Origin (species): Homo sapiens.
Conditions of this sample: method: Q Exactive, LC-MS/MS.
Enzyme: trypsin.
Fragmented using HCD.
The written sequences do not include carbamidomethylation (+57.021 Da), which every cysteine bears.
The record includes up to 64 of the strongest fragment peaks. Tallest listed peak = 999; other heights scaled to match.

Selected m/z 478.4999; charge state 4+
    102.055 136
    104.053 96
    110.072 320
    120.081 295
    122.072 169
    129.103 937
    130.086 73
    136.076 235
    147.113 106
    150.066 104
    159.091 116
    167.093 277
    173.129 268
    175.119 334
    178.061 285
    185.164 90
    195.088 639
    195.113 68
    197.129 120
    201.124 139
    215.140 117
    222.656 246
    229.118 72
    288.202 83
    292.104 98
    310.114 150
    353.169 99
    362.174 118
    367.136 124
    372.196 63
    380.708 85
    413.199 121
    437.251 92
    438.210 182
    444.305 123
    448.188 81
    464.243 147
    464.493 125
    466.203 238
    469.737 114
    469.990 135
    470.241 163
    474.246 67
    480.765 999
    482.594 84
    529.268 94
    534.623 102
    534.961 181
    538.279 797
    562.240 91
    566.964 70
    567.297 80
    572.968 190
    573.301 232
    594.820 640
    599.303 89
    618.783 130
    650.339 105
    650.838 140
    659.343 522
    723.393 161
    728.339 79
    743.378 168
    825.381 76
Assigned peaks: y1 at 175.119, y2 at 288.202, y3 at 444.305, y3^2 at 222.656, y6^2 at 380.708, y7^2 at 437.251, y8^2 at 480.765, y9^2 at 538.279, y10^2 at 594.820, y11^2 at 659.343, y12^2 at 723.393, y12^3 at 482.594, y14^3 at 534.623, y15^3 at 572.968, y16^4 at 464.243, b2 at 195.088, b3 at 310.114, b4 at 367.136, b5 at 466.203, b7^2 at 362.174, y6-NH3 at 743.378, y6-NH3^2 at 372.196, y9-H2O^2 at 529.268, y11-H2O^2 at 650.339, b3-H2O at 292.104, b5-H2O at 448.188, b7-H2O^2 at 353.169, a2 at 167.093, a5 at 438.210, prec-NH3^4 at 474.246, SL-CO internal at 173.129, SL internal at 201.124, LD internal at 229.118, imm(E) at 102.055, imm(H) at 110.072, y16^4 isotope at 464.493, y14^3 isotope at 534.961, y15^3 isotope at 573.301, y11-H2O^2 isotope at 650.838
Top candidate: GHDGVKELDSLNSDRLR (99%)
Elemental formula: C78H131N27O29 | Theoretical neutral mass: 1909.9606 Da | Cleavages seen: 14 of 16 | Precursor neutral mass: 1909.970 Da